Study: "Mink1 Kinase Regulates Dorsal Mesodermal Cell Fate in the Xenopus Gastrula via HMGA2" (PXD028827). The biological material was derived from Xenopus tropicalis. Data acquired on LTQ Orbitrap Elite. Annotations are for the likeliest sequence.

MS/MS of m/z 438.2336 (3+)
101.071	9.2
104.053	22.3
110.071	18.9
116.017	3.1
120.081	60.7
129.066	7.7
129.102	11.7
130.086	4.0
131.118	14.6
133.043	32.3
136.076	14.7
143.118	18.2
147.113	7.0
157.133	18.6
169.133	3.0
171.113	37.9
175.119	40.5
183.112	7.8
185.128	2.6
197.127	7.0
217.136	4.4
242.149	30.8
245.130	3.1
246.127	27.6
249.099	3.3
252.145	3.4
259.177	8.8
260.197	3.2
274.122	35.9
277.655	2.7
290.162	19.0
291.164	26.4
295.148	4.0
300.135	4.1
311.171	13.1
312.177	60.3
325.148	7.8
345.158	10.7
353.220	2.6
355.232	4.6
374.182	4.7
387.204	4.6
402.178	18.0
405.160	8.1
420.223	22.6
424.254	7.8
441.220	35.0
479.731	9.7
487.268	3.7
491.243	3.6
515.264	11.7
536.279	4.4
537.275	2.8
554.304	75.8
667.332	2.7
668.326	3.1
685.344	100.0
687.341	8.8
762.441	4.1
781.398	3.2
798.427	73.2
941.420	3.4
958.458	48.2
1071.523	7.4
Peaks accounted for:
y1 175.119
y2 312.177
y3 441.220
y4 554.304
y4++ 277.655
y5 685.344
y6 798.427
y7 958.458
y7++ 479.731
y8++ 536.279
b2 171.113
b3 242.149
b4 355.232
b5 515.264
y2-NH3 295.148
y4-NH3 537.275
y5-H2O 667.332
y6-NH3 781.398
a2 143.118
a5 487.268
int GA-CO 101.071
int GA 129.066
int AL-CO 157.133
int AL 185.128
int LM-CO 217.136
int LM 245.130
int LC(cam)-CO 246.127
int LC(cam) 274.122
int ALC(cam) 345.158
int LC(cam)L 387.204
int GALC(cam) 402.178
int C(cam)LM 405.160
immonium M 104.053
immonium H 110.071
immonium C(cam) 133.043
Interpretation: LGALC(cam)LMLEHR, high, 99%
Modified residues: carbamidomethylation on C5
Chemical formula: C56H97N17O15S2
Monoisotopic mass: 1311.6791 Da
Precursor error: -0.1 ppm
Stretches of unproven order: L1-G2